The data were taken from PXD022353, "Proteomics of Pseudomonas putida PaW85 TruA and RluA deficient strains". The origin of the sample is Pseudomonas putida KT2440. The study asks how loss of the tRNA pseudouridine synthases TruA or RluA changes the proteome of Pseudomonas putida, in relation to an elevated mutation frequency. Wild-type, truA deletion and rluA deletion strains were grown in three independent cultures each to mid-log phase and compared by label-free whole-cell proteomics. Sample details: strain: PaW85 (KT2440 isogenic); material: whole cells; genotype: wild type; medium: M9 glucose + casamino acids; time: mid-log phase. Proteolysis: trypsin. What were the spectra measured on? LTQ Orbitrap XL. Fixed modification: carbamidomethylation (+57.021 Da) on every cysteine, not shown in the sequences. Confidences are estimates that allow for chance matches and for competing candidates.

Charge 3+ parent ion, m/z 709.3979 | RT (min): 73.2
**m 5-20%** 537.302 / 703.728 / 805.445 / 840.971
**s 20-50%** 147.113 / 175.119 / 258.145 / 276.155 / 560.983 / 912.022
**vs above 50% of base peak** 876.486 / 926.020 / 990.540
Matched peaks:
- y1, 147.11
- y2, 276.16
- b14++, 805.45
- b15++, 840.97
- b16++, 876.49
- b17++, 926.02
- b18++, 990.54
- y2-H2O, 258.15
- parent-NH3+++, 703.73
Peptide matches:
#1 SLHRRPLAEHVAIEAAVEK [good]
Error: -1.8 ppm
Intensity explained: 75%
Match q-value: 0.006
Protein match: Acetolactate synthase (PP_1157, Q877U6)
Location: 175-193
Taxon: Pseudomonas putida
Stretches of unproven order: S1-E14